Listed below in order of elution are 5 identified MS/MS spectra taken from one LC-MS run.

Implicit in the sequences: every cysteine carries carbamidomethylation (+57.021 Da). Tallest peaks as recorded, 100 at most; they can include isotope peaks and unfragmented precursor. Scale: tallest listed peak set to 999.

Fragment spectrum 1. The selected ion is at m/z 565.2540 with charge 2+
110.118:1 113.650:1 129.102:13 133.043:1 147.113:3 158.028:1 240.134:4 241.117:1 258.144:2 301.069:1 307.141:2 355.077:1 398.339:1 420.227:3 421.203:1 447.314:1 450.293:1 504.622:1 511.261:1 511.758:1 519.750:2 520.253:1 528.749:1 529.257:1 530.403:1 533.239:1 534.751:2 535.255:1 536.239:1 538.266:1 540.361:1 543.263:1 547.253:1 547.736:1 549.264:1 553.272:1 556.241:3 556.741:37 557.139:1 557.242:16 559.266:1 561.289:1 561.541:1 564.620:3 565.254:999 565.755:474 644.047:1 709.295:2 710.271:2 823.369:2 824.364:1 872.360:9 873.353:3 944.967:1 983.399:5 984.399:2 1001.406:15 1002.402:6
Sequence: KEYCELCK
P(correct): 0.99
Molecular formula: C47H76N12O16S2 | Bond coverage: 7 of 7
Assigned peaks: 565.254 [precursor 2+]; 565.755 [precursor 2+ isotope]; 556.741 [precursor-NH3 2+]; 557.242 [precursor-NH3 2+ isotope]; 1001.406 [y7]; 129.102 [y1-H2O]; 872.360 [y6]; 1002.402 [y7 isotope]; 983.399 [b7]; 240.134 [b2-H2O]; 147.113 [y1]; 556.241 [precursor-H2O 2+]; 420.227 [y3]; 823.369 [b6]; 710.271 [b5]; 709.295 [y5]; 307.141 [y2]; 258.144 [b2]; 984.399 [b7 isotope]; 421.203 [b3]; 549.264 [y4]; 241.117 [b2-NH3]; 133.043 [immonium C(cam)]

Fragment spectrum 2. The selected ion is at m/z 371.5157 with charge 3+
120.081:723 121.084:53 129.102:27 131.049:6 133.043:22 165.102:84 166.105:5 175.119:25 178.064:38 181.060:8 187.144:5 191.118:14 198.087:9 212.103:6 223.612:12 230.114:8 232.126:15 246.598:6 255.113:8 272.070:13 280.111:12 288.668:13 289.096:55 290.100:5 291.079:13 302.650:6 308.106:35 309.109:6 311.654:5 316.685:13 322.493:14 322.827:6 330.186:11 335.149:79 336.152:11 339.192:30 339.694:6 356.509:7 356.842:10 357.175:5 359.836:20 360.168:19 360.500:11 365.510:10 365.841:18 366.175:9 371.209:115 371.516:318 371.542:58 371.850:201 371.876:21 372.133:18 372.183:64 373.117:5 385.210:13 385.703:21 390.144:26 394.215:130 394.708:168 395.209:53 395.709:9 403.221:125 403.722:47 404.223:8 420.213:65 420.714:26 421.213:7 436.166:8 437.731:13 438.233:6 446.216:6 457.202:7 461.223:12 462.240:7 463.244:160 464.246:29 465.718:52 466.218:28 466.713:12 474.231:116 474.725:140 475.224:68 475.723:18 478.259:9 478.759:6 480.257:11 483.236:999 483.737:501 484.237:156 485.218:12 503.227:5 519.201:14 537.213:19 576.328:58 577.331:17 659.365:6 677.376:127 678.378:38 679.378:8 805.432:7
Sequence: FCQTIKCR
P(correct): 0.99
Molecular formula: C46H77N15O13S2 | Bond coverage: 7 of 7
Assigned peaks: 483.236 [y7 2+]; 120.081 [immonium F]; 483.737 [y7 2+ isotope]; 371.516 [precursor 3+]; 371.850 [precursor 3+ isotope]; 394.708 [y6-NH3 2+]; 463.244 [y3]; 484.237 [y7 2+ 2nd isotope]; 474.725 [y7-NH3 2+]; 394.215 [y6-H2O 2+]; 677.376 [y5]; 403.221 [y6 2+]; 474.231 [y7-H2O 2+]; 335.149 [y2]; 475.224 [y7-NH3 2+ isotope]; 372.183 [precursor 3+ 2nd isotope]; 576.328 [y4]; 289.096 [int CQ]; 395.209 [y6-NH3 2+ isotope]; 121.084 [immonium F isotope]; 403.722 [y6 2+ isotope]; 678.378 [y5 isotope]; 308.106 [b2]; 339.192 [y5 2+]; 464.246 [y3 isotope]; 390.144 [int CQT]; 175.119 [y1]; 133.043 [immonium C(cam)]; 537.213 [b4]; 365.841 [precursor-NH3 3+]; 372.133 [int CQT-H2O]; 475.723 [y7-NH3 2+ 2nd isotope]; 577.331 [y4 isotope]; 232.126 [y3 2+]; 519.201 [b4-H2O]; 322.493 [y7 3+]; 288.668 [y4 2+]; 280.111 [a2]; 223.612 [y3-NH3 2+]; 336.152 [y2 isotope]; 330.186 [y5-H2O 2+]; 365.510 [precursor-H2O 3+]; 395.709 [y6-NH3 2+ 2nd isotope]; 366.175 [precursor-NH3 3+ isotope]; 404.223 [y6 2+ 2nd isotope]; 679.378 [y5 2nd isotope]; 230.114 [int QT]; 436.166 [b3]; 805.432 [y6]; 212.103 [int QT-H2O]; 339.694 [y5 2+ isotope]; 659.365 [y5-H2O]; 446.216 [y3-NH3]; 322.827 [y7 3+ isotope]; 309.109 [b2 isotope]; 290.100 [int CQ isotope]; 503.227 [int CQTI]

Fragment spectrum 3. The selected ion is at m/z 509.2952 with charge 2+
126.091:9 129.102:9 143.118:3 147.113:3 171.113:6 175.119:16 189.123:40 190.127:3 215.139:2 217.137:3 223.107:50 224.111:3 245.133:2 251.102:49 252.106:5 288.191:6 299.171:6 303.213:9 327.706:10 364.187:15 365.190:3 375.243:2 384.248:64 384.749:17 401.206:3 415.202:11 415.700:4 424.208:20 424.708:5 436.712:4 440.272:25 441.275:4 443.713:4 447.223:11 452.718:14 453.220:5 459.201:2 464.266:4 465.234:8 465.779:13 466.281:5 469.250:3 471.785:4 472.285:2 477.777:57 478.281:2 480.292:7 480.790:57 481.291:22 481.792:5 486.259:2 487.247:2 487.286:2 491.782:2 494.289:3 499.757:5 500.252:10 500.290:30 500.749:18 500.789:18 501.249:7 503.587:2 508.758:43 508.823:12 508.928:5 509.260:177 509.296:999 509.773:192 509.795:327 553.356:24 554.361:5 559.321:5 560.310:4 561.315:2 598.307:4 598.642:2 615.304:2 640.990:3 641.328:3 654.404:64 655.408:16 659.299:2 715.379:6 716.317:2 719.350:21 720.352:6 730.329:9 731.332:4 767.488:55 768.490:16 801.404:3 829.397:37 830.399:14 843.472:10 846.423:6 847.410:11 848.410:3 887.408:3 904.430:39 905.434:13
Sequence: SYLTIHKR
P(correct): 0.99
Molecular formula: C46H76N14O12 | Bond coverage: 7 of 7
Assigned peaks: 509.296 [precursor 2+]; 509.795 [precursor 2+ isotope]; 384.248 [y6 2+]; 654.404 [y5]; 767.488 [y6]; 223.107 [a2]; 251.102 [b2]; 500.290 [precursor-H2O 2+]; 440.272 [y3]; 553.356 [y4]; 500.789 [precursor-H2O 2+ isotope]; 384.749 [y6 2+ isotope]; 768.490 [y6 isotope]; 175.119 [y1]; 655.408 [y5 isotope]; 364.187 [b3]; 465.779 [y7 2+]; 447.223 [b4-H2O]; 843.472 [b7]; 327.706 [y5 2+]; 303.213 [y2]; 465.234 [b4]; 480.292 [int TIHK]; 715.379 [b6]; 252.106 [b2 isotope]; 466.281 [y7 2+ isotope]; 554.361 [y4 isotope]; 441.275 [y3 isotope]; 560.310 [b5-H2O]; 224.111 [a2 isotope]; 365.190 [b3 isotope]; 375.243 [y6-H2O 2+]; 215.139 [int LT]; 561.315 [b5-H2O isotope]

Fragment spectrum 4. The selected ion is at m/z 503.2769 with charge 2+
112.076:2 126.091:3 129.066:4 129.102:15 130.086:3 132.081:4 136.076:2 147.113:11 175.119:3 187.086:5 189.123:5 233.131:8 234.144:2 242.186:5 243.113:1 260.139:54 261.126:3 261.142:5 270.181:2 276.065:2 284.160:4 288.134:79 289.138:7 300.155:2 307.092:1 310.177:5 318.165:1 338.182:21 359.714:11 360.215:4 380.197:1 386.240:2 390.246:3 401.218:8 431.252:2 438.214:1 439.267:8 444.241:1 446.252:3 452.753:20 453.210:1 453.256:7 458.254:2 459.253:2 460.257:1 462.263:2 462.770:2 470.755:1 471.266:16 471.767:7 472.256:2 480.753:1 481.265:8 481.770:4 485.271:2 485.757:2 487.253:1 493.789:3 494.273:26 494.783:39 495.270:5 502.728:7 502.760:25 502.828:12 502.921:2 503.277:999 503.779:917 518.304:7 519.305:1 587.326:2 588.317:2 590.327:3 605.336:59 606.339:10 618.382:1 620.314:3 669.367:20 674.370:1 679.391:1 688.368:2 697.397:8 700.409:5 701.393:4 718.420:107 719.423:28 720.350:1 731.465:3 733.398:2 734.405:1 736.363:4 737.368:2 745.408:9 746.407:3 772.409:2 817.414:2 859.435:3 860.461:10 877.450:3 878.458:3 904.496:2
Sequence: TWLSQRSK
P(correct): 0.99
Molecular formula: C44H72N14O13 | Bond coverage: 7 of 7
Assigned peaks: 503.277 [precursor 2+]; 503.779 [precursor 2+ isotope]; 718.420 [y6]; 288.134 [b2]; 605.336 [y5]; 260.139 [a2]; 719.423 [y6 isotope]; 494.273 [precursor-H2O 2+]; 452.753 [y7 2+]; 129.102 [y1-H2O]; 147.113 [y1]; 359.714 [y6 2+]; 606.339 [y5 isotope]; 401.218 [b3]; 289.138 [b2 isotope]; 518.304 [y4]; 453.256 [y7 2+ isotope]; 261.142 [a2 isotope]; 700.409 [y6-H2O]; 701.393 [y6-NH3]; 360.215 [y6 2+ isotope]; 859.435 [b7]; 390.246 [y3]; 130.086 [y1-NH3]; 234.144 [y2]; 772.409 [b6]; 587.326 [y5-H2O]; 904.496 [y7]; 444.241 [y7-NH3 2+]; 519.305 [y4 isotope]

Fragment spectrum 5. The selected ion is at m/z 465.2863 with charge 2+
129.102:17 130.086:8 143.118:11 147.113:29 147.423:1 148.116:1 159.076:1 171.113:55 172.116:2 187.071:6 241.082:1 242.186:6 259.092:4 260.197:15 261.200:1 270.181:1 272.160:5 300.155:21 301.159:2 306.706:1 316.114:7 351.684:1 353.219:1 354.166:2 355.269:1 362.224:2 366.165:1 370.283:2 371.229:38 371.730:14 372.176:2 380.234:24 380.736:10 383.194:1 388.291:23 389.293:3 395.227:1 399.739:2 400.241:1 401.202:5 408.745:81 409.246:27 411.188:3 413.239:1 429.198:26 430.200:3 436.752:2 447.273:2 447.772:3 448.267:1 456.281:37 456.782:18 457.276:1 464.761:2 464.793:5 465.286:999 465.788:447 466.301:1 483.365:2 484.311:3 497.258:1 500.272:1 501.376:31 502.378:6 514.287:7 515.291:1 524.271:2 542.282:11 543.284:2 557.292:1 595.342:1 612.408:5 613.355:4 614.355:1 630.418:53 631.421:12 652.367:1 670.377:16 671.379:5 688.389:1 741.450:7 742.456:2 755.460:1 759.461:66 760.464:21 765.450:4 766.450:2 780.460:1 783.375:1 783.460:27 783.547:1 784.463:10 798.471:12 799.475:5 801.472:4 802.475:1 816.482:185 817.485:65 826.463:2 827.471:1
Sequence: LGEEIKIK
P(correct): 0.99
Molecular formula: C42H76N10O13 | Bond coverage: 7 of 7
Assigned peaks: 465.286 [precursor 2+]; 465.788 [precursor 2+ isotope]; 816.482 [y7]; 408.745 [y7 2+]; 759.461 [y6]; 817.485 [y7 isotope]; 171.113 [b2]; 630.418 [y5]; 371.229 [y6-H2O 2+]; 456.281 [precursor-H2O 2+]; 501.376 [y4]; 147.113 [y1]; 783.460 [b7]; 409.246 [y7 2+ isotope]; 429.198 [b4]; 380.234 [y6 2+]; 388.291 [y3]; 300.155 [b3]; 760.464 [y6 isotope]; 456.782 [precursor-H2O 2+ isotope]; 129.102 [y1-H2O]; 670.377 [b6]; 260.197 [y2]; 371.730 [y6-H2O 2+ isotope]; 631.421 [y5 isotope]; 798.471 [y7-H2O]; 143.118 [a2]; 542.282 [b5]; 784.463 [b7 isotope]; 380.736 [y6 2+ isotope]; 130.086 [y1-NH3]; 316.114 [int GEE]; 741.450 [y6-H2O]; 514.287 [a5]; 242.186 [y2-H2O]; 502.378 [y4 isotope]; 187.071 [int GE]; 799.475 [y7-H2O isotope]; 612.408 [y5-H2O]; 401.202 [a4]; 272.160 [a3]; 671.379 [b6 isotope]; 765.450 [b7-H2O]; 259.092 [int EE]; 411.188 [b4-H2O]; 430.200 [b4 isotope]; 389.293 [y3 isotope]; 484.311 [int EIKI]; 172.116 [b2 isotope]; 370.283 [y3-H2O]; 399.739 [y7-H2O 2+]; 742.456 [y6-H2O isotope]; 372.176 [int EEI]; 301.159 [b3 isotope]; 524.271 [b5-H2O]; 766.450 [b7-H2O isotope]; 543.284 [b5 isotope]; 483.365 [y4-H2O]; 354.166 [int EEI-H2O]; 261.200 [y2 isotope]; 515.291 [a5 isotope]; 400.241 [y7-H2O 2+ isotope]; 652.367 [b6-H2O]; 159.076 [int GE-CO]; 500.272 [int EEIK]; 241.082 [int EE-H2O]; 355.269 [int IKI]; 148.116 [y1 isotope]; 306.706 [y5-H2O 2+]

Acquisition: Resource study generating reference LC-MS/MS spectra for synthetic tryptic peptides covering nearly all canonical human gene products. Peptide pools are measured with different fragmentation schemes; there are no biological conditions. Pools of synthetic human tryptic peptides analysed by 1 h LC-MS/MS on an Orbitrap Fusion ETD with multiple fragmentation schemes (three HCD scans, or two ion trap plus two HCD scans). Conditions of this sample: run type: standard. Fragmentation method: HCD. Origin: chemical peptide synthesis.